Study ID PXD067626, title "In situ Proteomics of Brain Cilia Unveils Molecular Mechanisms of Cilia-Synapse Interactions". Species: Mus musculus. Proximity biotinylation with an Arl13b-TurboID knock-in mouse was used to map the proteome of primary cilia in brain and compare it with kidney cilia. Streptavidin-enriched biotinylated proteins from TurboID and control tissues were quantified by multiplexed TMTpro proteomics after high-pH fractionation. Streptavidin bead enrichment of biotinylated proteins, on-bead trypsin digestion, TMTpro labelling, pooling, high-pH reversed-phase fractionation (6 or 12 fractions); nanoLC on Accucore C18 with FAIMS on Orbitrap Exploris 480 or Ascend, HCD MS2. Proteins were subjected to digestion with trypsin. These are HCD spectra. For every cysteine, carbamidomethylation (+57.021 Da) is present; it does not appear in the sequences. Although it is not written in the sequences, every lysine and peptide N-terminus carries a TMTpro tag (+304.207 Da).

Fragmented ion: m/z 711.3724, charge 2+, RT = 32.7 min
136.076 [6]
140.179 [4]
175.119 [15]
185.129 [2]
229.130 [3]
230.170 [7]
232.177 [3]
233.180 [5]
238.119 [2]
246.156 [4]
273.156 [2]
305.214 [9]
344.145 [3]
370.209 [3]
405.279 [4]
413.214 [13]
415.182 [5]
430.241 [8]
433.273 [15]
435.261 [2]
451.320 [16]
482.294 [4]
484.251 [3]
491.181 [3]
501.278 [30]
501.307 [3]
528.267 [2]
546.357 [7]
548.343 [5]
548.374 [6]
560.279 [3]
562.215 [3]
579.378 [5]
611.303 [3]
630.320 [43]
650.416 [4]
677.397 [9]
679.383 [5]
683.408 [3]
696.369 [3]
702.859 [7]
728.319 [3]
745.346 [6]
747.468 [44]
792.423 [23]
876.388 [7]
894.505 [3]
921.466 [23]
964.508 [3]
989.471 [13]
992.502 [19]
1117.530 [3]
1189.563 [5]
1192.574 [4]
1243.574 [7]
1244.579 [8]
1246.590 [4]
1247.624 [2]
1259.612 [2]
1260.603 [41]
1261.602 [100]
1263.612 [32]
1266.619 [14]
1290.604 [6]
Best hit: QLMDEAPSAR
Assignment confidence: almost certain, 99%
Could also be: none
Modified residues: only the fixed ones; Formula: C53[13C]7H101N15[15N]2O20S; Theoretical neutral mass: 1420.7305 Da; Mass error: -0.2 ppm; Explained intensity: 41%; Bonds covered: 8 of 9; From protein: Valine--tRNA ligase, mitochondrial (Vars2, Q3U2A8); Position in protein: 1049-1058; Taxon: Mus musculus; Neutral mass: 1420.730 Da
Ion assignments: 175.12 y1 | 229.13 y2-NH3 | 246.16 y2 | 305.21 intact tag | 405.28 a1 | 413.21 y4-NH3 | 430.24 y4 | 433.27 b1 | 484.25 y5-NH3 | 501.28 y5 | 546.36 b2 | 630.32 y6 | 677.40 b3 | 702.86 prec-NH3²⁺ | 728.32 y7-NH3 | 745.35 y7 | 792.42 b4 | 876.39 y8 | 921.47 b5 | 964.51 a6 | 989.47 y9 | 992.50 b6 | 1247.62 b9